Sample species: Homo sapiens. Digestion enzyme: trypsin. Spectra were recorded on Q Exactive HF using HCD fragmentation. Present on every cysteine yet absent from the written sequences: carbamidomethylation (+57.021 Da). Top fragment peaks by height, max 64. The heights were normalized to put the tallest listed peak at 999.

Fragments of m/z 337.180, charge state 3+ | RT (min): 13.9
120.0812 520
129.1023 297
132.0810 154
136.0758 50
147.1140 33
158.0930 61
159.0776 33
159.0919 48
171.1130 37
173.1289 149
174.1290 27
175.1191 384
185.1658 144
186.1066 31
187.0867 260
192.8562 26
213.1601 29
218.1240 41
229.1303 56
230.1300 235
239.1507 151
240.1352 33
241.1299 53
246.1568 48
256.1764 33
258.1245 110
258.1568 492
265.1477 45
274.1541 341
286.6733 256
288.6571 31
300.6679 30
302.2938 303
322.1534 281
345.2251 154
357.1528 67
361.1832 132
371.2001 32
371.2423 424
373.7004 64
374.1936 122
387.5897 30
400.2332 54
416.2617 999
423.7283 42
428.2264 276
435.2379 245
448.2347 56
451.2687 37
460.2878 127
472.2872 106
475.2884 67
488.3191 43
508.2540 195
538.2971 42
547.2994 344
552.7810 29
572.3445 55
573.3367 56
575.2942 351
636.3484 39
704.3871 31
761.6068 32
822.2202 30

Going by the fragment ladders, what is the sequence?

Charge 3+ and m/z 337.180 put the neutral mass of the precursor at 1008.518 Da.

The y-ion series, read from the C-terminus, with a start of 19.018 (water plus a proton):
y1 175.1191: +156.1013 = R
y2 322.1534: +147.0343 = M(+15.99)
y3 435.2379: +113.0845 = L/I
Going from the last y ion to the whole peptide (MH+): 574.29 = an unresolved gap

The b ladder begins at 1.007 (a proton) and is read from the N-terminus:
b2 256.1764: +255.1691 = a gap, perhaps R + V
b3 371.2001: +115.0237 = possibly D
b4 428.2264: +57.0263 = G
b5 575.2942: +147.0678 = F
How far from the last b ion to MH+ minus water? 416.22 = an unresolved gap

So far the sequence reads (255.1691 Da)(115.0237 Da)GFLM[Oxidation]R, with masses in place of the unread parts. I and L are not distinguished.

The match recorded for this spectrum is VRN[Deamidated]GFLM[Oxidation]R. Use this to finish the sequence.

- VR: calculated 255.170, observed 255.1691
- N[Deamidated]: calculated 115.027, observed 115.0237
Calculated mass 1008.517 Da; observed 1008.518 Da.

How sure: 98%
Ion assignments: 120.0812: b2-NH3(2+), 158.0930: y1-NH3, 175.1191: y1, 186.1066: b3(2+), 218.1240: y3(2+), 239.1507: b2-NH3, 256.1764: b2, 258.1568: y2-CH4SO, 322.1534: y2, 371.2001: b3, 371.2423: y3-CH4SO, 400.2332: a4, 428.2264: b4, 435.2379: y3, 547.2994: a5, 575.2942: b5